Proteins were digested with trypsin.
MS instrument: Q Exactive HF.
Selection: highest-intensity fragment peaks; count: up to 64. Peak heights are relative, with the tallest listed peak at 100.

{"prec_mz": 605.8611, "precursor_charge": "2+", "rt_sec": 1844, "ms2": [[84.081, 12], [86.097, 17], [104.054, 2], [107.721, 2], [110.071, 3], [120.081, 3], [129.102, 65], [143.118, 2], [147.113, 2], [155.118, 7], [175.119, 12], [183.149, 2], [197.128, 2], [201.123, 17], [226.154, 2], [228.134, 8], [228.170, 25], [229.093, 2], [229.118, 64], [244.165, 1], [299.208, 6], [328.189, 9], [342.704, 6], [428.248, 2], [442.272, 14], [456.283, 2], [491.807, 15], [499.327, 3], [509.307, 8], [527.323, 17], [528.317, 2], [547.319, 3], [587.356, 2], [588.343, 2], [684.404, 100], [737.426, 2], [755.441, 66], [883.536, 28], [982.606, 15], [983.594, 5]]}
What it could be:
* VEVKAPGILER [almost certain]
Modifications: none
Monoisotopic mass: 1209.7081 Da
Mass error: -0.4 ppm
Explained intensity: 80%
Backbone bonds with an ion: 6 of 10
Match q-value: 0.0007
Residues the ladder does not order: V1-E2, G7-E10
Fragment annotation:
* 175.119 = y1
* 587.356 = y5
* 684.404 = y6
* 342.704 = y6^2
* 755.441 = y7
* 883.536 = y8
* 442.272 = y8^2
* 982.606 = y9
* 491.807 = y9^2
* 229.118 = b2
* 328.189 = b3
* 456.283 = b4
* 527.323 = b5
* 737.426 = y7-H2O
* 547.319 = y10-H2O^2
* 509.307 = b5-H2O
* 201.123 = a2
* 499.327 = a5
* 228.170 = VK internal
* 299.208 = VKA internal
* 428.248 = EVKA internal
* 84.081 = immonium K-NH3
* 86.097 = immonium L/I